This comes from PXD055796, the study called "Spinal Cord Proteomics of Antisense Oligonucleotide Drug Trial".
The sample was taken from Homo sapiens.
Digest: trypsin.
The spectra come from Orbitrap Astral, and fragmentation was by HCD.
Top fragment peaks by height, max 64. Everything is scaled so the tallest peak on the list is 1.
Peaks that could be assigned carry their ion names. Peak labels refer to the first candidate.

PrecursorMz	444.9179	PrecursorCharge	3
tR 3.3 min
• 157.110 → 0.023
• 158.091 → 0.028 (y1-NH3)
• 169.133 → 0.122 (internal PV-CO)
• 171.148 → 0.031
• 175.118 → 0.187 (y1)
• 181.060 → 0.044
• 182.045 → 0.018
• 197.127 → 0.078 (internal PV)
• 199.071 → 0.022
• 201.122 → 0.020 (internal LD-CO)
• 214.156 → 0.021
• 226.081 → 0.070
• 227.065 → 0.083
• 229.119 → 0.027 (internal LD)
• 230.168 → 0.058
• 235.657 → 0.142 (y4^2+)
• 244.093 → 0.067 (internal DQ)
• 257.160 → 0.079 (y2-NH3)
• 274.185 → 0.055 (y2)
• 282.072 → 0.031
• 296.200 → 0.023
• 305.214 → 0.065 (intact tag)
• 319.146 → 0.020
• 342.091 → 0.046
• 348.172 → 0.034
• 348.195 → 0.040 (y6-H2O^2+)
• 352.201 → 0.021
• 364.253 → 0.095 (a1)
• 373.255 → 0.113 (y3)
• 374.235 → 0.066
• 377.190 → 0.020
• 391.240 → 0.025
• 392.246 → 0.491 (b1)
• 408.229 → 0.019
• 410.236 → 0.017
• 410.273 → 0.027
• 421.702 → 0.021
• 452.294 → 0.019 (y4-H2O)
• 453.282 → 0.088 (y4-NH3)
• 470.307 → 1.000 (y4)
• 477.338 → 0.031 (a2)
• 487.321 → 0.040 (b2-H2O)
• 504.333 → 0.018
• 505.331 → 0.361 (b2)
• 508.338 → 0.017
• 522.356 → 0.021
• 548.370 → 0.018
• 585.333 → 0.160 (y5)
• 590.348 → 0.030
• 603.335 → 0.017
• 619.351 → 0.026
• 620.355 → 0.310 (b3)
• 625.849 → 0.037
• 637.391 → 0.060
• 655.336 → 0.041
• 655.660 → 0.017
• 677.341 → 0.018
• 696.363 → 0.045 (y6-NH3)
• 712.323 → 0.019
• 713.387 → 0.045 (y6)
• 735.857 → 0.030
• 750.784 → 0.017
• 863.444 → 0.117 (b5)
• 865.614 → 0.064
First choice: (tmtpro)-SLDQDPVVR, probability 99%
Modifications: a TMTpro tag on the N-terminus
Elemental formula: C51[13C]7H98N14[15N]2O19
Calculated monoisotopic mass: 1331.7370 Da
Precursor mass error: -3.8 ppm
Share of listed intensity explained: 76%
Backbone bonds with an ion: 8 of 8
Source protein: Heat shock protein 105 kDa (HSPH1, Q92598)
Measured neutral mass: 1331.732 Da
Stretches of unproven order: none